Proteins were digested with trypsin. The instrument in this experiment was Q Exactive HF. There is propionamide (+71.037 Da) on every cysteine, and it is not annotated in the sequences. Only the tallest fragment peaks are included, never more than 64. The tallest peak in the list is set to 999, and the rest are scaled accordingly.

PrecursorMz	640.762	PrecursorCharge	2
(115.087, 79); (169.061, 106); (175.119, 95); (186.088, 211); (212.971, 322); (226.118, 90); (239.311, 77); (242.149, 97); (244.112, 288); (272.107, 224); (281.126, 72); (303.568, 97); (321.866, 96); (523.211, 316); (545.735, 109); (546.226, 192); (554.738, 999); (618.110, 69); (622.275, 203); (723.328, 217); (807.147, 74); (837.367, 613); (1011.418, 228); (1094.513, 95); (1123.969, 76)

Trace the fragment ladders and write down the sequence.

Precursor at m/z 640.762 and 2+, hence neutral mass 1279.509 Da.

With water plus a proton (19.018) as the starting point, the y ladder from the C-terminus reads:
y1 175.119: +156.101 = R
y3 523.211: +348.092 = tentatively C(+71.04) + C(+71.04)
y4 622.275: +99.064 = V
y5 723.328: +101.053 = T
y6 837.367: +114.039 = N
y7 1011.418: +174.051 = C(+71.04)
Mass difference, last y ion to MH+: 269.10 = a stretch of undetermined residues

Result: <269.10>CNTV<348.092>R, incomplete where a mass is shown.

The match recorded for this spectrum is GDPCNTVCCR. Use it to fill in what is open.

GDP accounts for the 269.10 gap (calc. 269.101).
C(+71.04)C(+71.04) accounts for the 348.092 gap (calc. 348.093).
Total: 1279.511 Da calculated, 1279.509 Da from the precursor.

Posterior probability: 99%
Marked peaks: [(175.119, "y1"), (244.112, "internal-PC-28"), (272.107, "internal-PC"), (523.211, "y3"), (545.735, "y8-18^2"), (546.226, "y8-17^2"), (554.738, "y8^2"), (622.275, "y4"), (723.328, "y5"), (837.367, "y6"), (1011.418, "y7")]